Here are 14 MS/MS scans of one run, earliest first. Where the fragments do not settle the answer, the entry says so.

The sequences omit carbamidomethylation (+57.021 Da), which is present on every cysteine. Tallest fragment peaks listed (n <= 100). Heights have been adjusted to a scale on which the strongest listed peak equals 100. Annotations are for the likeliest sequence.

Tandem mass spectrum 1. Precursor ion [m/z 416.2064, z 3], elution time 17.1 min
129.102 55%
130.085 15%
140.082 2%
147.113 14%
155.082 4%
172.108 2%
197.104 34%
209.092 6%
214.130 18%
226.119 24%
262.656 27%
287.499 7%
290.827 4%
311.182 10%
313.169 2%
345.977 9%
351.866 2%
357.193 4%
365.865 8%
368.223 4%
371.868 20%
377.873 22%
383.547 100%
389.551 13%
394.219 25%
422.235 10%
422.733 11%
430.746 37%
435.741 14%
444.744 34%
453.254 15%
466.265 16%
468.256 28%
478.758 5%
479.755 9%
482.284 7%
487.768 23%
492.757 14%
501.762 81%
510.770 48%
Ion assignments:
| m/z | ion |
|---|---|
| 147.113 | y1 |
| 214.130 | b2 |
| 311.182 | b3 |
| 262.656 | b5++ |
| 129.102 | y1-H2O |
| 130.085 | y1-NH3 |
| 313.169 | y6-H3PO4++ |
| 468.256 | y9-H3PO4++ |
| 197.104 | b2-NH3 |
| 394.219 | b8-H3PO4++ |
| 444.744 | b9-H3PO4++ |
| 501.762 | b10-H3PO4++ |
| 383.547 | parent-H3PO4+++ |
| 155.082 | PG internal |
Candidates, best first:
1. GRPGRPPS(ph)TNK (confidence 90%)
2. GRPGRPPST(ph)NK (confidence 5%)
The fragments leave the site open.
Modified residues: phosphorylation on S8 | Monoisotopic mass: 1245.5979 Da | Error: -0.5 ppm | Protein: Cohesin subunit SA-1 (STAG1, Q8WVM7)

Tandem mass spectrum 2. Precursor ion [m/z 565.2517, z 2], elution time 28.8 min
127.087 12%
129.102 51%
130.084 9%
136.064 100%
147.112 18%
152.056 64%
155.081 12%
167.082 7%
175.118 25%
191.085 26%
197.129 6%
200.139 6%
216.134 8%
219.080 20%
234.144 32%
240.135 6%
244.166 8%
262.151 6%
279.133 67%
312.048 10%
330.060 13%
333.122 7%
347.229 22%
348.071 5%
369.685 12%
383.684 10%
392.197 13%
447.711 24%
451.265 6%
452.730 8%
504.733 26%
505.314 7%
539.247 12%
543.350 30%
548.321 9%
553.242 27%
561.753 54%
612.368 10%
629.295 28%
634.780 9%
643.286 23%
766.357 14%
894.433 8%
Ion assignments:
| m/z | ion |
|---|---|
| 147.112 | y1 |
| 234.144 | y2 |
| 347.229 | y3 |
| 543.350 | y5 |
| 219.080 | b2 |
| 333.122 | b3 |
| 129.102 | y1-H2O |
| 130.084 | y1-NH3 |
| 216.134 | y2-H2O |
| 612.368 | y6-H3PO4 |
| 155.081 | b2-CH4SO |
| 191.085 | a2 |
Candidates, best first:
1. M(ox)ANSS(ph)PVLSK (confidence 90%)
2. M(ox)ANS(ph)SPVLSK (confidence 10%)
The fragments leave the site open.
Modified residues: oxidation on M1 and phosphorylation on S5 | Monoisotopic mass: 1128.4886 Da | Error: +0.2 ppm | Protein: Pre-mRNA-splicing factor CWC25 homolog (CWC25, Q9NXE8)

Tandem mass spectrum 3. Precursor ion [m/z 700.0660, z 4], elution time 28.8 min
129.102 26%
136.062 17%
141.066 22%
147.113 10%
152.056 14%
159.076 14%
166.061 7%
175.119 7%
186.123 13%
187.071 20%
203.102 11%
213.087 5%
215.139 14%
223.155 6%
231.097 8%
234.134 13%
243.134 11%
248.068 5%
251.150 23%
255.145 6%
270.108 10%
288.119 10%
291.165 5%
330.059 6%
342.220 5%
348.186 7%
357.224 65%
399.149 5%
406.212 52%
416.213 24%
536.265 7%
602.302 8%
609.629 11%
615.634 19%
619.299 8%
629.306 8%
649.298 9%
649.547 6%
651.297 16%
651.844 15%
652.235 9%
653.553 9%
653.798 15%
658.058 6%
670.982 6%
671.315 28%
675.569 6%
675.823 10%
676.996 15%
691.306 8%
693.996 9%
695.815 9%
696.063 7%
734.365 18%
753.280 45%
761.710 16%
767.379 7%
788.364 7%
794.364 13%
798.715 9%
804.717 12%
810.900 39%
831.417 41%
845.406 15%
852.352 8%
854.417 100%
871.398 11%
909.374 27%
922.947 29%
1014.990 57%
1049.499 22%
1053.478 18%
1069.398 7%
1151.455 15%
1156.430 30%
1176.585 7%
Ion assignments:
| m/z | ion |
|---|---|
| 147.113 | y1 |
| 291.165 | y3 |
| 348.186 | y4 |
| 536.265 | y6 |
| 734.365 | y8 |
| 831.417 | y9 |
| 416.213 | y9++ |
| 1176.585 | y12 |
| 767.379 | y15++ |
| 810.900 | y16++ |
| 854.417 | y17++ |
| 922.947 | y18++ |
| 615.634 | y18+++ |
| 1014.990 | y20++ |
| 676.996 | y20+++ |
| 794.364 | y23+++ |
| 653.553 | y25++++ |
| 187.071 | b2 |
| 288.119 | b3 |
| 129.102 | y1-H2O |
| 619.299 | y7-H2O |
| 845.406 | y17-H2O++ |
| 1049.499 | y21-H3PO4++ |
| 270.108 | b3-H2O |
| 399.149 | b4-H2O |
| 159.076 | a2 |
| 675.569 | parent-H3PO4++++ |
| 695.815 | parent-NH3++++ |
| 186.123 | GK internal |
| 203.102 | TE-CO internal |
| 213.087 | TE-H2O internal |
| 231.097 | TE internal |
| 653.798 | y25++++ M+1 |
| 675.823 | parent-H3PO4++++ M+1 |
| 696.063 | parent-NH3++++ M+1 |
Candidates, best first:
1. ADTEGKS(ph)PSHSSSNRPFTPPTSTGGSK (confidence 98%)
Modified residues: phosphorylation on S7 | Monoisotopic mass: 2796.2352 Da | Error: -0.1 ppm | Protein: Mediator of RNA polymerase II transcription subunit 1 (MED1, Q15648)

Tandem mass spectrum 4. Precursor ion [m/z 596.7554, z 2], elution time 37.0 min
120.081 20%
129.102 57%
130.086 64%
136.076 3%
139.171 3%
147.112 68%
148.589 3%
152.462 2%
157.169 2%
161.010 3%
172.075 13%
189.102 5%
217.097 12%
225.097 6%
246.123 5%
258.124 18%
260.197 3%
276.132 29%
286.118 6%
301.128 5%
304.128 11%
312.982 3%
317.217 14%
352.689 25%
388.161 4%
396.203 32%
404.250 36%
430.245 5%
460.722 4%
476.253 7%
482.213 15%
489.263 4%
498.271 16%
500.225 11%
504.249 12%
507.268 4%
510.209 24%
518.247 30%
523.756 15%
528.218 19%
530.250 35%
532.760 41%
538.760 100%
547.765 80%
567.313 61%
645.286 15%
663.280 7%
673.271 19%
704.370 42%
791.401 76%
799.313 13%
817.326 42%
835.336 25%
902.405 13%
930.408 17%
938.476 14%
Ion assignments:
| m/z | ion |
|---|---|
| 147.112 | y1 |
| 260.197 | y2 |
| 317.217 | y3 |
| 404.250 | y4 |
| 567.313 | y5 |
| 704.370 | y6 |
| 352.689 | y6++ |
| 791.401 | y7 |
| 396.203 | y7++ |
| 938.476 | y8 |
| 129.102 | y1-H2O |
| 130.086 | y1-NH3 |
| 504.249 | y9-H3PO4++ |
| 304.128 | b3-H3PO4 |
| 528.218 | b5-H3PO4 |
| 835.336 | b8-H3PO4 |
| 547.765 | parent-H3PO4++ |
| 225.097 | SH internal |
| 301.128 | HY internal |
| 388.161 | SHY internal |
| 120.081 | imm(F) |
| 136.076 | imm(Y) |
Candidates, best first:
1. SS(ph)FSHYSGLK (confidence 85%)
2. S(ph)SFSHYSGLK (confidence 15%)
The fragments leave the site open.
Modified residues: phosphorylation on S2 | Monoisotopic mass: 1191.4962 Da | Error: +0.1 ppm | Protein: SERPINE1 mRNA-binding protein 1 (SERBP1, Q8NC51)

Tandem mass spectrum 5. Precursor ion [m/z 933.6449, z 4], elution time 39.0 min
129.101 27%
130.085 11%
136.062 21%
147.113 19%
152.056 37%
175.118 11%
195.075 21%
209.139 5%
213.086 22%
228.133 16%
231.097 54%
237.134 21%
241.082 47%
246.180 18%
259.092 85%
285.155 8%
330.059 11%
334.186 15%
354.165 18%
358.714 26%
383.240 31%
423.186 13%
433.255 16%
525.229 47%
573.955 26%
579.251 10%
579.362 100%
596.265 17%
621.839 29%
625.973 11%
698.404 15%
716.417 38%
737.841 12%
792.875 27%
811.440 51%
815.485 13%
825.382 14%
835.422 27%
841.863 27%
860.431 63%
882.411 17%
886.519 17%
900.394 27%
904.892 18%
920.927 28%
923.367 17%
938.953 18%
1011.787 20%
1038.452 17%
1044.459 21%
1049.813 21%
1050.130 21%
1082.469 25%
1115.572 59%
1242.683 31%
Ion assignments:
| m/z | ion |
|---|---|
| 147.113 | y1 |
| 246.180 | y2 |
| 383.240 | y3 |
| 579.362 | y5 |
| 716.417 | y6 |
| 358.714 | y6++ |
| 815.485 | y7 |
| 886.519 | y8 |
| 1242.683 | y11 |
| 621.839 | y11++ |
| 860.431 | y15++ |
| 573.955 | y15+++ |
| 259.092 | b2 |
| 923.367 | b17++ |
| 129.101 | y1-H2O |
| 130.085 | y1-NH3 |
| 811.440 | y15-H3PO4++ |
| 241.082 | b2-H2O |
| 354.165 | b3-H2O |
| 525.229 | b5-H2O |
| 596.265 | b6-H2O |
| 231.097 | a2 |
| 209.139 | VH-CO internal |
| 228.133 | LN internal |
| 237.134 | VH internal |
| 285.155 | LNG internal |
| 334.186 | VHP internal |
| 433.255 | VHPV internal |
Candidates, best first:
1. EELNGAMEHTNSNESDSS(ph)PGRS(ph)PMQAVHPVHVK (confidence 55%)
2. EELNGAMEHTNSNES(ph)DSSPGRS(ph)PMQAVHPVHVK (confidence 10%)
3. EELNGAMEHTNS(ph)NESDSSPGRS(ph)PMQAVHPVHVK (confidence 10%)
4. EELNGAMEHTNSNESDS(ph)SPGRS(ph)PMQAVHPVHVK (confidence 5%)
The fragments leave the site open.
Protein: Forkhead box protein P1 (FOXP1, Q9H334)

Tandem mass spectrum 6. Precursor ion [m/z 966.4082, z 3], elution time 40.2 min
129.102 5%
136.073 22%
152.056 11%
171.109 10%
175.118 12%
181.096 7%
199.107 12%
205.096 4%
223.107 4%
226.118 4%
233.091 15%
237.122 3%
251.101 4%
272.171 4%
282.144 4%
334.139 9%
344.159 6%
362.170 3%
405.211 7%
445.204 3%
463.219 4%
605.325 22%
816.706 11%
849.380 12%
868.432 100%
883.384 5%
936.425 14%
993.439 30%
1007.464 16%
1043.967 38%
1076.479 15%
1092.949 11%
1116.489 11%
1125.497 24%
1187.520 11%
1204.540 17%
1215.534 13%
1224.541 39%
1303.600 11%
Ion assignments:
| m/z | ion |
|---|---|
| 175.118 | y1 |
| 405.211 | y3 |
| 605.325 | y5 |
| 849.380 | y7 |
| 936.425 | y8 |
| 1007.464 | y9 |
| 1092.949 | y20++ |
| 251.101 | b2 |
| 1076.479 | y10-H3PO4 |
| 1204.540 | y11-H3PO4 |
| 1303.600 | y12-H3PO4 |
| 993.439 | y19-H3PO4++ |
| 1043.967 | y20-H3PO4++ |
| 1224.541 | y23-H3PO4++ |
| 233.091 | b2-H2O |
| 334.139 | b3-H2O |
| 1125.497 | b11-H2O |
| 223.107 | a2 |
| 181.096 | TP-H2O internal |
| 199.107 | TP internal |
| 344.159 | PTY-H2O internal |
| 362.170 | PTY internal |
| 463.219 | TPTY internal |
Candidates, best first:
1. YSTPTYTGGQSESHVQS(ph)ASEDTVTER (confidence 99%)
Modified residues: phosphorylation on S17 | Monoisotopic mass: 2896.2036 Da | Error: -0.3 ppm | Protein: tRNA (guanine(27)-N(2))-dimethyltransferase (TRMT1L, Q7Z2T5)

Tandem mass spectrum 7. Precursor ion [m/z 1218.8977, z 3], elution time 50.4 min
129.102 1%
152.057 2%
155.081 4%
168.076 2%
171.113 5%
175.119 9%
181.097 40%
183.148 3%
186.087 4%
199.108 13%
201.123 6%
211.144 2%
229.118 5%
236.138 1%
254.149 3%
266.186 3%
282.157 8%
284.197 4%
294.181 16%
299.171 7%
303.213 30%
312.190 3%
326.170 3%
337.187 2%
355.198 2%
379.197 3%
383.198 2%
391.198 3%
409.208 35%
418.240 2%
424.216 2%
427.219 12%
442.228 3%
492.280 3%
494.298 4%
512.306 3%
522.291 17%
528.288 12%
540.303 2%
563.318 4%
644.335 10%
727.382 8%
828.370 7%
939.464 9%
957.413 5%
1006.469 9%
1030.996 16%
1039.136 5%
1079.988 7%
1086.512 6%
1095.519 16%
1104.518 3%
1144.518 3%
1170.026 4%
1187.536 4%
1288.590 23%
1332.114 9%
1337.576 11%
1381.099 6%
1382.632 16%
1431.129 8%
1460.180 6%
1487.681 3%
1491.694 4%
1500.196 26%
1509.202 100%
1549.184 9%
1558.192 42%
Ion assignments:
| m/z | ion |
|---|---|
| 175.119 | y1 |
| 303.213 | y2 |
| 418.240 | y3 |
| 644.335 | y5 |
| 1079.988 | y18++ |
| 1144.518 | y19++ |
| 1337.576 | y23++ |
| 1381.099 | y24++ |
| 1558.192 | y28++ |
| 229.118 | b2 |
| 326.170 | b3 |
| 427.219 | b4 |
| 540.303 | b5 |
| 1030.996 | y18-H3PO4++ |
| 1095.519 | y19-H3PO4++ |
| 1288.590 | y23-H3PO4++ |
| 1332.114 | y24-H3PO4++ |
| 1382.632 | y25-H3PO4++ |
| 1509.202 | y28-H3PO4++ |
| 1549.184 | y28-H2O++ |
| 409.208 | b4-H2O |
| 522.291 | b5-H2O |
| 201.123 | a2 |
| 512.306 | a5 |
| 155.081 | PG internal |
| 171.113 | PT-CO internal |
| 181.097 | PT-H2O internal |
| 183.148 | LP-CO internal |
| 199.108 | PT internal |
| 211.144 | LP internal |
| 254.149 | PGV internal |
| 294.181 | LPT-H2O internal |
| 312.190 | LPT internal |
| 355.198 | PGVT internal |
| 442.228 | PGVTS internal |
Candidates, best first:
1. DLPTIPGVTSPSSDEPPMEASQSHLRNS(ph)PEDKR (confidence 65%)
2. DLPTIPGVTSPSSDEPPMEASQS(ph)HLRNSPEDKR (confidence 15%)
3. DLPTIPGVTSPSSDEPPMEAS(ph)QSHLRNSPEDKR (confidence 10%)
The fragments leave the site open.
Protein: Eukaryotic translation initiation factor 4E-binding protein 1 (EIF4EBP1, Q13541)

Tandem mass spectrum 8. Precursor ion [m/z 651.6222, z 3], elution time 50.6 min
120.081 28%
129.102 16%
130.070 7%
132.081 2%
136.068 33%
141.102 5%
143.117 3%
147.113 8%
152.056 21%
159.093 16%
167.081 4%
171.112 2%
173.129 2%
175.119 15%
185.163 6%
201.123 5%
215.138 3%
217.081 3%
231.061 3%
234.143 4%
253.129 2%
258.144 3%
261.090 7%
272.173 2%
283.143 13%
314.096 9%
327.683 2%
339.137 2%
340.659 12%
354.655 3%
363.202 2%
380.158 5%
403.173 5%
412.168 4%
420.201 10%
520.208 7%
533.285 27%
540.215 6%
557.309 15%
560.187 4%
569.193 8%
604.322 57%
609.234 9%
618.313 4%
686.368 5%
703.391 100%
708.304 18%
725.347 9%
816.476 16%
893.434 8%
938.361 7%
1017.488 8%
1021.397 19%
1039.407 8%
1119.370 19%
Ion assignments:
| m/z | ion |
|---|---|
| 175.119 | y1 |
| 420.201 | y3 |
| 533.285 | y4 |
| 604.322 | y5 |
| 703.391 | y6 |
| 816.476 | y7 |
| 339.137 | b3 |
| 540.215 | b5 |
| 569.193 | b10++ |
| 403.173 | y3-NH3 |
| 686.368 | y6-NH3 |
| 609.234 | b6-H3PO4 |
| 708.304 | b7-H3PO4 |
| 354.655 | b7-H3PO4++ |
| 412.168 | b8-H3PO4++ |
| 938.361 | b9-H3PO4 |
| 1039.407 | b10-H3PO4 |
| 1119.370 | b10-H2O |
| 520.208 | b10-H3PO4++ |
| 560.187 | b10-H2O++ |
| 143.117 | VA-CO internal |
| 171.112 | VA internal |
| 215.138 | TI internal |
| 217.081 | DT internal |
| 231.061 | DD internal |
Candidates, best first:
1. HSNSNS(ph)VDDTIVALNMR (confidence 95%)
Modified residues: phosphorylation on S6 | Monoisotopic mass: 1951.8459 Da | Error: -0.6 ppm | Protein: Nuclear pore complex protein Nup98-Nup96 (NUP98, P52948)

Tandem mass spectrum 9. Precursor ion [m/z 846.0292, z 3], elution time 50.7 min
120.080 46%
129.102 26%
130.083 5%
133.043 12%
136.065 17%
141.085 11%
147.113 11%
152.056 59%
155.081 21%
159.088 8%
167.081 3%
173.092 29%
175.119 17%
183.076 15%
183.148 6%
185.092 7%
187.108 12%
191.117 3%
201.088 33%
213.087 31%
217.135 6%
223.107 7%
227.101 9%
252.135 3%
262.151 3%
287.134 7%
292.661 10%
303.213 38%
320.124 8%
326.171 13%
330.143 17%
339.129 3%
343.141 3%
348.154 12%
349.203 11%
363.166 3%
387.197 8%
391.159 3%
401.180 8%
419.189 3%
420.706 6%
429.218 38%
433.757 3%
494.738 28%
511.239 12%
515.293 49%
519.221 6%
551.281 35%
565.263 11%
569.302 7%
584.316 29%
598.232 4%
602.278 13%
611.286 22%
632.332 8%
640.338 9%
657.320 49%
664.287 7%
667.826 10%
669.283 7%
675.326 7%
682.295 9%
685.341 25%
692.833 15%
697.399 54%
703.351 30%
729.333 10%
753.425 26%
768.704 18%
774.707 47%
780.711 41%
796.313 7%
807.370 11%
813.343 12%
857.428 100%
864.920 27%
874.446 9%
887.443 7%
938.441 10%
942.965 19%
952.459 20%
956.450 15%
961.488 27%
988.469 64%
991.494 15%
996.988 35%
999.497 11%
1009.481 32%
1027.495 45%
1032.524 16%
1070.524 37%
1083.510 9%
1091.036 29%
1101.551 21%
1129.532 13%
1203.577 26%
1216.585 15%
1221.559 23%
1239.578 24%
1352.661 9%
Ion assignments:
| m/z | ion |
|---|---|
| 147.113 | y1 |
| 303.213 | y2 |
| 515.293 | y4 |
| 682.295 | y5 |
| 201.088 | b2 |
| 348.154 | b3 |
| 419.189 | b4 |
| 703.351 | b6 |
| 887.443 | b8 |
| 669.283 | b12++ |
| 129.102 | y1-H2O |
| 584.316 | y5-H3PO4 |
| 664.287 | y5-H2O |
| 292.661 | y5-H3PO4++ |
| 697.399 | y6-H3PO4 |
| 349.203 | y6-H3PO4++ |
| 857.428 | y7-H3PO4 |
| 429.218 | y7-H3PO4++ |
| 988.469 | y8-H3PO4 |
| 494.738 | y8-H3PO4++ |
| 1101.551 | y9-H3PO4 |
| 551.281 | y9-H3PO4++ |
| 1216.585 | y10-H3PO4 |
| 657.320 | y11-H3PO4++ |
| 692.833 | y12-H3PO4++ |
| 183.076 | b2-H2O |
| 330.143 | b3-H2O |
| 401.180 | b4-H2O |
| 685.341 | b6-H2O |
| 956.450 | b9-H3PO4 |
| 1027.495 | b10-H3PO4 |
| 1239.578 | b12-H3PO4 |
| 1352.661 | b13-H3PO4 |
| 173.092 | a2 |
| 167.081 | PS-H2O internal |
| 185.092 | PS internal |
| 213.087 | PD internal |
| 326.171 | PDL internal |
| 120.080 | imm(F) |
| 133.043 | imm(C(cam)) |
Candidates, best first:
1. EAFAQRPSS(ph)APDLMCLS(ph)PDRK (confidence 90%)
2. EAFAQRPS(ph)SAPDLMCLS(ph)PDRK (confidence 5%)
The fragments leave the site open.
Modified residues: phosphorylation on S9 and phosphorylation on S17 | Monoisotopic mass: 2535.0689 Da | Error: -1.2 ppm | Protein: M-phase inducer phosphatase 2 (CDC25B, P30305)

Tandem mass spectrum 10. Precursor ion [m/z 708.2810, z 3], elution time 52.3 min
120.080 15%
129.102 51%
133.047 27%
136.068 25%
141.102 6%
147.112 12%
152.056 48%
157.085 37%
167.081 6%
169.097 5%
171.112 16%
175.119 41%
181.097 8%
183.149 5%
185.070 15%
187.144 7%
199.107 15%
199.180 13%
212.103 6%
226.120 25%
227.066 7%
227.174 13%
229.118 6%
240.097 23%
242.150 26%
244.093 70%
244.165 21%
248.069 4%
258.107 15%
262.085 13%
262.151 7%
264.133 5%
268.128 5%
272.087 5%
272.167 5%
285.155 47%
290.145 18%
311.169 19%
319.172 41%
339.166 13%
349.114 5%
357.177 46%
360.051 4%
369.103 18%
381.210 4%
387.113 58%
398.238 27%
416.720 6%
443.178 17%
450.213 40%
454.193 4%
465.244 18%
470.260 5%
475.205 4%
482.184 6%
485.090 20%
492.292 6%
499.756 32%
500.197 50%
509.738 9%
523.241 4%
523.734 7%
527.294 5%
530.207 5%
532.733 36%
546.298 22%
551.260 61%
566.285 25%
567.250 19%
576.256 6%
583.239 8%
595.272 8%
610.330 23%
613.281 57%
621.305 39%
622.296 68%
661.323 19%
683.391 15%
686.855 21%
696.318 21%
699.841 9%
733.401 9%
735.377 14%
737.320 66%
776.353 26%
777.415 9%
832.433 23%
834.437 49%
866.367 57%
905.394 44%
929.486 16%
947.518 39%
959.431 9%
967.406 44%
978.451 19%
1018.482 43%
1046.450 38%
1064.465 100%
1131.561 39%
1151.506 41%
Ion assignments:
| m/z | ion |
|---|---|
| 175.119 | y1 |
| 262.151 | y2 |
| 319.172 | y3 |
| 450.213 | y4 |
| 551.260 | y5 |
| 622.296 | y6 |
| 737.320 | y7 |
| 866.367 | y8 |
| 967.406 | y9 |
| 1064.465 | y10 |
| 532.733 | y10++ |
| 1151.506 | y11 |
| 576.256 | y11++ |
| 485.090 | b4 |
| 475.205 | y9-H2O++ |
| 1046.450 | y10-H2O |
| 523.734 | y10-H2O++ |
| 567.250 | y11-H2O++ |
| 272.087 | b3-H3PO4 |
| 387.113 | b4-H3PO4 |
| 500.197 | b5-H3PO4 |
| 613.281 | b6-H3PO4 |
| 443.178 | PTED internal |
Candidates, best first:
1. S(ph)DSDLLTCSPTEDATMGSR (confidence 75%)
2. SDS(ph)DLLTCSPTEDATMGSR (confidence 25%)
The fragments leave the site open.
Protein: Ankyrin repeat and SAM domain-containing protein 1A (ANKS1A, Q92625)

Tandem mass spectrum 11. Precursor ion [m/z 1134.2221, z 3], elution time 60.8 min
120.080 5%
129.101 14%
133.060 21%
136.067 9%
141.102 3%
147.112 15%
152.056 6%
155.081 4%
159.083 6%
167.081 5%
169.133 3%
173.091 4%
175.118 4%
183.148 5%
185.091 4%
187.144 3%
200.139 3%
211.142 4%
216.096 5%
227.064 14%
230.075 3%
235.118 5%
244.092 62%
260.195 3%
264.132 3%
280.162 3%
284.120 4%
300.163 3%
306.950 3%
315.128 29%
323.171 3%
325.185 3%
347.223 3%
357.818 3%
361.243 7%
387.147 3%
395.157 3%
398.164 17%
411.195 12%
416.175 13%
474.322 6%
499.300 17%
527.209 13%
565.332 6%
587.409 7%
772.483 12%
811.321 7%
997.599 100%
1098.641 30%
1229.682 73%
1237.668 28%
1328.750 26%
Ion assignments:
| m/z | ion |
|---|---|
| 147.112 | y1 |
| 260.195 | y2 |
| 361.243 | y3 |
| 474.322 | y4 |
| 587.409 | y5 |
| 772.483 | y7 |
| 997.599 | y9 |
| 499.300 | y9++ |
| 1098.641 | y10 |
| 1229.682 | y11 |
| 1328.750 | y12 |
| 1237.668 | y23++ |
| 244.092 | b2 |
| 315.128 | b3 |
| 416.175 | b4 |
| 129.101 | y1-H2O |
| 227.064 | b2-NH3 |
| 398.164 | b4-H2O |
| 527.209 | b5-H2O |
| 216.096 | a2 |
| 155.081 | AT-H2O internal |
| 173.091 | AT internal |
| 183.148 | PL-CO internal |
| 211.142 | PL internal |
| 235.118 | PH internal |
| 325.185 | PLN internal |
| 411.195 | PQGQ internal |
Candidates, best first:
1. DQATENTS(ph)PLNTPHTSANLVMTPQGQLLTLK (confidence 75%)
2. DQATENT(ph)SPLNTPHTSANLVMTPQGQLLTLK (confidence 10%)
The fragments leave the site open.
Protein: MAX gene-associated protein (MGA, Q8IWI9)

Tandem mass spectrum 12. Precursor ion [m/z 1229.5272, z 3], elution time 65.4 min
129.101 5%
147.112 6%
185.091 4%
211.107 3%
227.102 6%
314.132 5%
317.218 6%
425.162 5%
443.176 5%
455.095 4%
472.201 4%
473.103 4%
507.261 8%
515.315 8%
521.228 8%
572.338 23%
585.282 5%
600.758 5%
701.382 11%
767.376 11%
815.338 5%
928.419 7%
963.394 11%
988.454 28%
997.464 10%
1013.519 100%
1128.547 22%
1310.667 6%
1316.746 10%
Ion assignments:
| m/z | ion |
|---|---|
| 147.112 | y1 |
| 317.218 | y3 |
| 515.315 | y5 |
| 572.338 | y6 |
| 701.382 | y7 |
| 1013.519 | y10 |
| 507.261 | y10++ |
| 1128.547 | y11 |
| 815.338 | b8 |
| 928.419 | b9 |
| 129.101 | y1-H2O |
| 997.464 | y20-H3PO4++ |
| 211.107 | b2-H2O |
| 185.091 | PS internal |
| 227.102 | PE internal |
| 314.132 | PES internal |
| 443.176 | PESE internal |
| 472.201 | PSTGE internal |
| 585.282 | PSTGEL internal |
Candidates, best first:
1. EVDPSTGELQS(ph)LQMPESEGPSS(ph)LDPSQEGPTGLK (confidence 30%)
2. EVDPSTGELQS(ph)LQMPESEGPS(ph)SLDPSQEGPTGLK (confidence 25%)
3. EVDPSTGELQS(ph)LQMPES(ph)EGPSSLDPSQEGPTGLK (confidence 20%)
The fragments leave the site open.

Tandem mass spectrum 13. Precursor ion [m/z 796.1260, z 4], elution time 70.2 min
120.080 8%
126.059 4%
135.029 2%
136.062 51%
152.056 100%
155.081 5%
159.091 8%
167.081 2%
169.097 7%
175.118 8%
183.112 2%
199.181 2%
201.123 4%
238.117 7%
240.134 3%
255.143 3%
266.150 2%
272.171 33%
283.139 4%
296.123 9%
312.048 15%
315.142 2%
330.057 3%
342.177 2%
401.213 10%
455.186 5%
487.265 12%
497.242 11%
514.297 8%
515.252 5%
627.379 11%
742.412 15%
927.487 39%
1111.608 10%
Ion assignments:
| m/z | ion |
|---|---|
| 175.118 | y1 |
| 272.171 | y2 |
| 401.213 | y3 |
| 514.297 | y4 |
| 627.379 | y5 |
| 742.412 | y6 |
| 927.487 | y8 |
| 1111.608 | y10 |
| 201.123 | b2 |
| 255.143 | y2-NH3 |
| 183.112 | b2-H2O |
| 155.081 | PG internal |
| 169.097 | PA internal |
| 240.134 | PAA internal |
| 283.139 | PGQ internal |
| 315.142 | AGW internal |
| 455.186 | PGQGD internal |
| 159.091 | imm(W) |
Candidates, best first:
1. VTAGWPSEPGQGDLNPES(ph)PAALGQDLLEPR (confidence 65%)
2. VTAGWPS(ph)EPGQGDLNPESPAALGQDLLEPR (confidence 20%)
The fragments leave the site open.
Protein: Ras-responsive element-binding protein 1 (RREB1, Q92766)

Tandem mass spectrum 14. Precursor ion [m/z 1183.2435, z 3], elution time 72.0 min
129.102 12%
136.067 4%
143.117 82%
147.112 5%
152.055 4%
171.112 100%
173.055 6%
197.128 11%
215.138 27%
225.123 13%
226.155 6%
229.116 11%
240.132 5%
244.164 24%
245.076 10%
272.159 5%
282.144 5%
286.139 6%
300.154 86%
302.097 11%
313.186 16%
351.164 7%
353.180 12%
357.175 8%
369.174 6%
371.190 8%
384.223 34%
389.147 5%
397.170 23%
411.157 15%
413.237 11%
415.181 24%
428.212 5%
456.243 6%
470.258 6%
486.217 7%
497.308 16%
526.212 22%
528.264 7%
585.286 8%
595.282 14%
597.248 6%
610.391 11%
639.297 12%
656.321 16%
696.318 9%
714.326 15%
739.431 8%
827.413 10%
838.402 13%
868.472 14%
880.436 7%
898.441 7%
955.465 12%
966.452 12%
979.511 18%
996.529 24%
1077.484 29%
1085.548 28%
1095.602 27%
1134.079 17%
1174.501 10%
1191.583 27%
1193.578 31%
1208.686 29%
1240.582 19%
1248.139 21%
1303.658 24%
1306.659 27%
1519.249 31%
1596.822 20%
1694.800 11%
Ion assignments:
| m/z | ion |
|---|---|
| 147.112 | y1 |
| 244.164 | y2 |
| 411.157 | y3 |
| 595.282 | y5 |
| 966.452 | y8 |
| 1193.578 | y10 |
| 1306.659 | y11 |
| 1694.800 | y14 |
| 1240.582 | y21++ |
| 171.112 | b2 |
| 300.154 | b3 |
| 413.237 | b4 |
| 470.258 | b5 |
| 585.286 | b6 |
| 714.326 | b7 |
| 827.413 | b8 |
| 955.465 | b9 |
| 129.102 | y1-H2O |
| 226.155 | y2-H2O |
| 313.186 | y3-H3PO4 |
| 384.223 | y4-H3PO4 |
| 497.308 | y5-H3PO4 |
| 610.391 | y6-H3PO4 |
| 739.431 | y7-H3PO4 |
| 868.472 | y8-H3PO4 |
| 996.529 | y9-H3PO4 |
| 1077.484 | y9-NH3 |
| 1095.602 | y10-H3PO4 |
| 1208.686 | y11-H3PO4 |
| 1596.822 | y14-H3PO4 |
| 1134.079 | y20-H3PO4++ |
| 1191.583 | y21-H3PO4++ |
| 1248.139 | y22-H3PO4++ |
| 1519.249 | y27-H3PO4++ |
| 282.144 | b3-H2O |
| 696.318 | b7-H2O |
| 143.117 | a2 |
| 272.159 | a3 |
| 173.055 | GD internal |
| 229.116 | VE internal |
| 245.076 | DE internal |
| 286.139 | LGD internal |
| 302.097 | GDE internal |
| 353.180 | ELQ-H2O internal |
| 357.175 | QID internal |
| 371.190 | ELQ internal |
| 389.147 | CDI internal |
| 415.181 | ELGD internal |
| 428.212 | QIDA internal |
| 486.217 | DELQ internal |
Candidates, best first:
1. AVELGDELQIDAIDDQKCDILVQEELLAS(ph)PK (confidence 99%)
Modified residues: phosphorylation on S29 | Monoisotopic mass: 3546.7052 Da | Error: +1.0 ppm | Protein: Chromosome alignment-maintaining phosphoprotein 1 (CHAMP1, Q96JM3)

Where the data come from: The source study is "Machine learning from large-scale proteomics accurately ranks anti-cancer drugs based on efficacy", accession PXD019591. Species of origin: Homo sapiens. The sample: material: cancer cell line. For digestion, trypsin was used. Measured on Q Exactive Plus.